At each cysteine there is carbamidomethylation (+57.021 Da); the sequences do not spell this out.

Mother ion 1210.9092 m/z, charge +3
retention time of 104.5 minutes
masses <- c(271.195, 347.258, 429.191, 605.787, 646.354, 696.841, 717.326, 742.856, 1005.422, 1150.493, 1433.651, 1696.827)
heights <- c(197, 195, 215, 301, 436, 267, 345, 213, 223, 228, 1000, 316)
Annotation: 646.354 y5+ | 1433.651 y13+ | 717.326 y13++ | 605.787 b10++
What it could be:
* DVMQNHLLQMLCLVAMEK[Acetyl]PASTNSDDVRDEK as its M+1 isotope (confidence 60%)

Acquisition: Source species: Homo sapiens. Conditions of this sample: strain: SGBS; material: differentiating adipocytes (cells); treatment: adipogenic differentiation; extract: acetyl-lysine immunoaffinity enriched peptides. The peptides come from proteins digested with trypsin. The instrument in this experiment was Q Exactive HF.